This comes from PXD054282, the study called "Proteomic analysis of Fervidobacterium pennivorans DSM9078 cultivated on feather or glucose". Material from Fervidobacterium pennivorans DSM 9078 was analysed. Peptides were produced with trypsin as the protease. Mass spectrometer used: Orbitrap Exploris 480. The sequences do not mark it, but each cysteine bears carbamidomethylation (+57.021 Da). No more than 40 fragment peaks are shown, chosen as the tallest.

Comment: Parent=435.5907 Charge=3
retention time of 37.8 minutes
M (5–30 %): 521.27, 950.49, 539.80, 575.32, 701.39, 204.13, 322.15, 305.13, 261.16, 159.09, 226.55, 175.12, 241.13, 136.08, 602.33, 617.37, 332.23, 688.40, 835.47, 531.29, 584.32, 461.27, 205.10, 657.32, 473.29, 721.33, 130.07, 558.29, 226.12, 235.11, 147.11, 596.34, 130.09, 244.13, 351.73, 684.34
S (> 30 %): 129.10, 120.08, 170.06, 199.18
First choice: LLKDFLNEKGK
Estimated confidence: very high
Modifications: none; Formula: C60H101N15O17; Calculated monoisotopic mass: 1303.7500 Da; Share of listed intensity explained: 54%; Bond coverage: 10 of 10; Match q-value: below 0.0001; Source protein: Small ribosomal subunit protein bS18 (rpsR, H9UA38); Position in protein: 31-41
Fragment matches: 147.11 (y1) | 204.13 (y2) | 332.23 (y3) | 461.27 (y4) | 575.32 (y5) | 688.40 (y6) | 835.47 (y7) | 950.49 (y8) | 539.80 (y9^2) | 596.34 (y10^2) | 617.37 (b5) | 129.10 (y1-18) | 130.09 (y1-17) | 558.29 (y5-17) | 531.29 (y9-17^2) | 199.18 (a2) | 120.08 (immonium F)